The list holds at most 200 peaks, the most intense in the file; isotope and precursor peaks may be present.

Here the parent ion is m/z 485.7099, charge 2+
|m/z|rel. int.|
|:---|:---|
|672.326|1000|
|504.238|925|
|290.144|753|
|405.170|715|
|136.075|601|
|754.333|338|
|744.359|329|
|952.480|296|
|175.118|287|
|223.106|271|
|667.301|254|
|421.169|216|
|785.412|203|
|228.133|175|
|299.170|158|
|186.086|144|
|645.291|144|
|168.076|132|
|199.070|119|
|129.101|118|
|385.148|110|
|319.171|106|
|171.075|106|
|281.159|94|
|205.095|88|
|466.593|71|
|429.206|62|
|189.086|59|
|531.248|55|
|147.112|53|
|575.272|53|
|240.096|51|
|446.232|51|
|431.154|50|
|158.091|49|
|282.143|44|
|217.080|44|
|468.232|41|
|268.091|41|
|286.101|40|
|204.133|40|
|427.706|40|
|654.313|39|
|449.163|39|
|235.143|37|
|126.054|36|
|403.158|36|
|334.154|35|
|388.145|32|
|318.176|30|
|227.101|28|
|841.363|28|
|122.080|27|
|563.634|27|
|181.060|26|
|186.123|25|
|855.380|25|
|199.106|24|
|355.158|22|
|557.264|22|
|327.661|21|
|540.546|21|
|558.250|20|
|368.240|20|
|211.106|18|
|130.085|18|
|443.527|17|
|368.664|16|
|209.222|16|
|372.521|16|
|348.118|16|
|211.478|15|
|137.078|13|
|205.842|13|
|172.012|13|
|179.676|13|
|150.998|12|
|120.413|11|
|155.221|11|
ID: ESSYVDDR, probability 99%
Modified residues: none
Bonds covered: 7 of 7
Stretches of unproven order: none
Fragment matches:
immonium Y: 136.075
immonium Y M+1: 137.078
y1-NH3: 158.091
y1: 175.118
a2: 189.086
b2-H2O: 199.070
b2: 217.080
b3-H2O: 286.101
y2: 290.144
y5++: 334.154
y6-H2O++: 368.664
y3-NH3: 388.145
y3: 405.170
b4-H2O: 449.163
y4: 504.238
y5: 667.301
y6: 754.333
y7: 841.363

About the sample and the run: Sample: Arabidopsis thaliana. Experimental condition: strain: Col-0; extract: anti-YFP co-immunoprecipitate. Digest: trypsin. What were the spectra measured on? Q Exactive. Note that fragments of known charge are reported as if singly charged.